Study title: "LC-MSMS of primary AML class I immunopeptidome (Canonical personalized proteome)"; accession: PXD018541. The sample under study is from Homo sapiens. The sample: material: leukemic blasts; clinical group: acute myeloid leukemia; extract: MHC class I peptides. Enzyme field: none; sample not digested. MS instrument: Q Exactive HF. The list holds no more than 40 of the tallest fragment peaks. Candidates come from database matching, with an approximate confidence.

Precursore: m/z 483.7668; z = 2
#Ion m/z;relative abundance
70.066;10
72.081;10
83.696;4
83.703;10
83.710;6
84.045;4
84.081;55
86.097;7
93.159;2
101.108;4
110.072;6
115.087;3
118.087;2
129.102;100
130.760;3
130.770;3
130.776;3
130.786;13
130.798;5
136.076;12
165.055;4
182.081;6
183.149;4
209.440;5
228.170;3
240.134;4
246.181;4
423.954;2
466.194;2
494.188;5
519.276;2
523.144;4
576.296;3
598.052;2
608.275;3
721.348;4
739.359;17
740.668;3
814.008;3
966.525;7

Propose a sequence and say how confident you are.
KVYGSGEKV (very strong, 99%)

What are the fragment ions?
72.081 imm. V
84.045 imm. E-H2O
84.081 imm. K-NH3
101.108 a(1)
118.087 y(1)
136.076 imm. Y
228.170 b(2)
246.181 y(2)
519.276 y(5)
576.296 y(6)
721.348 b(7)
739.359 y(7)
966.525 precursor

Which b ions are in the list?
b2 and b7.